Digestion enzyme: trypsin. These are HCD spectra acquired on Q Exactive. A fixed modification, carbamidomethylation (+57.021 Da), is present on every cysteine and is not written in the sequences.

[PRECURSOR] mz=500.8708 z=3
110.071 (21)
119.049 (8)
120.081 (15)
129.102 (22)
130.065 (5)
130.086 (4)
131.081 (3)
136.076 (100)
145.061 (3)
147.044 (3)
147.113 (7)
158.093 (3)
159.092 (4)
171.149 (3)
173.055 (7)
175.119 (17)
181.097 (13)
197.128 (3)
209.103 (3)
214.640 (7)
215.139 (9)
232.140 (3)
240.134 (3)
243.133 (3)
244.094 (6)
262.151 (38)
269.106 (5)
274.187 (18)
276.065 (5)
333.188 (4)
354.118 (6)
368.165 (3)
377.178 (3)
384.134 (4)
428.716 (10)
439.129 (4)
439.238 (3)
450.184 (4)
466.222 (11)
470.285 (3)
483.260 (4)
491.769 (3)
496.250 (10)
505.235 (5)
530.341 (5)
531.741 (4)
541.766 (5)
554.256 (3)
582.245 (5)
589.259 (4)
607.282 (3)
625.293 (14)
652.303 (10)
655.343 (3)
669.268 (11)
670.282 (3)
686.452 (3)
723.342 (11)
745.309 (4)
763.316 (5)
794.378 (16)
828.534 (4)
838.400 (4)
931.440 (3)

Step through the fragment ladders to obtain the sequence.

The precursor at m/z 500.8708 with charge 3+ has a neutral mass of 1499.591 Da.

y series read C-terminus first; origin at water plus a proton (19.018):
y1 175.119: +156.101 = R
y2 262.151: +87.032 = S
y3 377.178: +115.027 = D
y4 505.235: +128.057 = Q
y5 652.303: +147.068 = F
y6 723.342: +71.039 = A
y7 794.378: +71.036 = A
y8 931.440: +137.062 = H
From the end of the y ladder to the whole peptide (MH+): 569.16 = a stretch of undetermined residues

These singly charged ions give only part of the sequence: {569.16}HAAFQDSR.

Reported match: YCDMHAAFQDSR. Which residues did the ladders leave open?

The gap of 569.16 is YC[Carbamidomethyl]DM, calculated 569.161.
Its calculated mass is 1499.592 Da, and the precursor gives 1499.591.

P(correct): 0.99
Fragment matches:
y1 175.119
y2 262.151
y3 377.178
y4 505.235
y5 652.303
y6 723.342
y7 794.378
y8 931.440
y8++ 466.222
y9++ 531.741
y10++ 589.259
y11++ 669.268
b3 439.129
b5++ 354.118
y1-NH3 158.093
internal HA 209.103
internal QD 244.094
internal MH 269.106
internal CD 276.065
internal DMH 384.134
immonium H 110.071
immonium F 120.081
immonium Y 136.076